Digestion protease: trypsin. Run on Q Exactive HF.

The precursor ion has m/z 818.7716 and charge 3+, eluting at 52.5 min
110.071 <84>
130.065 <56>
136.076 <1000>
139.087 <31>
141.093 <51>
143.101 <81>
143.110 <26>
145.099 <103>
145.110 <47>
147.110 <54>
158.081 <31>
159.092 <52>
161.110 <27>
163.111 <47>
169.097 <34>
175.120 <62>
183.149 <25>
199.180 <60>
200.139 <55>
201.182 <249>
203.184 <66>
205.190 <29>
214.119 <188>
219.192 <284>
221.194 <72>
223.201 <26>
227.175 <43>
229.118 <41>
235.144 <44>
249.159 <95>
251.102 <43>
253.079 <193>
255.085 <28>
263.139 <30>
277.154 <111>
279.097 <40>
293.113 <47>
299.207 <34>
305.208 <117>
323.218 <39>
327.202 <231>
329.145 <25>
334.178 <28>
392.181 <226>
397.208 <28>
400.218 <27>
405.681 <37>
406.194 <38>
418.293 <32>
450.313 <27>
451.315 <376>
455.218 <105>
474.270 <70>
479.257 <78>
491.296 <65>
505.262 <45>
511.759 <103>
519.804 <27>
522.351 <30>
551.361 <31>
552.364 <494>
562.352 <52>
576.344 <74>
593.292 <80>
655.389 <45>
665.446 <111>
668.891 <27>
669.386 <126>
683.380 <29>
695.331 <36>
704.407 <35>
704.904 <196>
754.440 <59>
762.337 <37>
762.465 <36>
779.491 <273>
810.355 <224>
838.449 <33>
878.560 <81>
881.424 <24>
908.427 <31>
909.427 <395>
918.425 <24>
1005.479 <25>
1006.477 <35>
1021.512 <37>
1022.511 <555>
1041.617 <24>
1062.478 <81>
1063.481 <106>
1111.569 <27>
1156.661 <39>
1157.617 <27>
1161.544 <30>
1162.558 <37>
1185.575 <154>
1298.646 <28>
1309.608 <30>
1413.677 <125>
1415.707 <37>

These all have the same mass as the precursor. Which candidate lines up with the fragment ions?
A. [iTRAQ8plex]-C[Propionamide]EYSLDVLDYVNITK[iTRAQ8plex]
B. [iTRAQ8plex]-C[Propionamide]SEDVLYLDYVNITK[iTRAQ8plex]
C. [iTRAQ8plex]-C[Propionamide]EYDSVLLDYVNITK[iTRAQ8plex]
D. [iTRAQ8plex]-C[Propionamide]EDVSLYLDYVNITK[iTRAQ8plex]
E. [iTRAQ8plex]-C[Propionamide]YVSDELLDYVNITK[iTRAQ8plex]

Selected: B, [iTRAQ8plex]-C[Propionamide]SEDVLYLDYVNITK[iTRAQ8plex]. Matched b and y ions: 11 for A, 15 for B, 11 for C, 13 for D and 11 for E.

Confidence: high
Fragment annotation: 451.32 = y1 +K[iTRAQ8plex], 552.36 = y2 +T, 665.45 = y3 +I, 779.49 = y4 +N, 878.56 = y5 +V, 1041.62 = y6 +Y, 1156.66 = y7 +D, 479.26 = b1 +[iTRAQ8plex]-C[Propionamide], 695.33 = b3 +SE, 810.36 = b4 +D, 909.43 = b5 +V, 1022.51 = b6 +L, 1185.58 = b7 +Y, 1298.65 = b8 +L, 1413.68 = b9 +D, 762.47 = y4-NH3, 214.12 = internal VN, 229.12 = internal LD, 235.14 = internal YV-CO, 249.16 = internal LY-CO, 251.10 = internal DY-CO, 263.14 = internal YV, 277.15 = internal LY, 279.10 = internal DY, 327.20 = internal VNI, 392.18 = internal YLD, 505.26 = internal LYLD, 136.08 = Imm-Y